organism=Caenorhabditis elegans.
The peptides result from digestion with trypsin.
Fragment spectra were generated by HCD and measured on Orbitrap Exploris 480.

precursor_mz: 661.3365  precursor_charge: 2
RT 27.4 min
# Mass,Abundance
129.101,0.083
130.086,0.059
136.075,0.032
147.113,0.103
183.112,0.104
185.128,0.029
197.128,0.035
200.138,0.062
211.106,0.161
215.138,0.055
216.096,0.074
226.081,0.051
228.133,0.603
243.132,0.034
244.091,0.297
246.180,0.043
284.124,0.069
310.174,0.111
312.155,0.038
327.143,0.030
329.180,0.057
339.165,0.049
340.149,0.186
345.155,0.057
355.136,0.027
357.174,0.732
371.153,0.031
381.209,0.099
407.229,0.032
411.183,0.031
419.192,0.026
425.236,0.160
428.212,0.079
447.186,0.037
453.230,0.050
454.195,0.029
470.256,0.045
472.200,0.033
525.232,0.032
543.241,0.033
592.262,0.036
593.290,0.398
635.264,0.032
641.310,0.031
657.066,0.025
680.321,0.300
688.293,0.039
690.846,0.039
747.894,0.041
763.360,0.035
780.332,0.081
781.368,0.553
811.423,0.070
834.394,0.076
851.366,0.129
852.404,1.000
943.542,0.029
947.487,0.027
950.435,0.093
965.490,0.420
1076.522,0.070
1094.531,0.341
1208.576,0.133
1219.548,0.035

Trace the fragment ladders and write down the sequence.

A neutral mass of 1320.658 Da follows from the precursor at m/z 661.3365 with charge 2+.

Take water plus a proton (19.018) as the start and read the y series from the C-terminus:
y1 147.113: +128.095 = K
y2 310.174: +163.061 = Y
y3 381.209: +71.035 = A
y5 593.290: +212.081 = a gap consistent with D + P
y6 680.321: +87.031 = S
y7 781.368: +101.047 = T
y8 852.404: +71.036 = A
y9 965.490: +113.086 = L/I
y10 1094.531: +129.041 = E
y11 1208.576: +114.045 = N
Beyond the last y ion, up to the whole peptide (MH+): 113.09 = L/I

b series, reading in from the N-terminus, initial value a proton (1.007):
b2 228.133: +227.126 = a gap consistent with A + R, or L/I + N, or Q + V
b3 357.174: +129.041 = E
b4 470.256: +113.082 = L/I

That gives LNELATS[212.081 Da]AYK; these steps do not settle the rest. Each L may be isoleucine.

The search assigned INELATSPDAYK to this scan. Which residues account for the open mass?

212.081 = PD (calculated 212.080)
Peptide mass: 1320.656 Da (calculated).

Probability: 99%
Assignments:
- 129.101: y1-H2O
- 130.086: y1-NH3
- 136.075: immonium Y
- 147.113: y1
- 185.128: internal LA
- 200.138: a2
- 211.106: b2-NH3
- 215.138: internal EL-CO
- 216.096: internal NE-CO
- 226.081: internal NE-H2O
- 228.133: b2
- 243.132: internal EL
- 244.091: internal NE
- 284.124: internal PDA
- 310.174: y2
- 329.180: a3
- 339.165: b3-H2O
- 340.149: b3-NH3
- 357.174: b3
- 371.153: internal SPDA
- 381.209: y3
- 428.212: internal NELA
- 447.186: internal PDAY
- 453.230: b4-NH3
- 470.256: b4
- 593.290: y5
- 680.321: y6
- 763.360: y7-H2O
- 781.368: y7
- 834.394: y8-H2O
- 852.404: y8
- 965.490: y9
- 1076.522: y10-H2O
- 1094.531: y10
- 1208.576: y11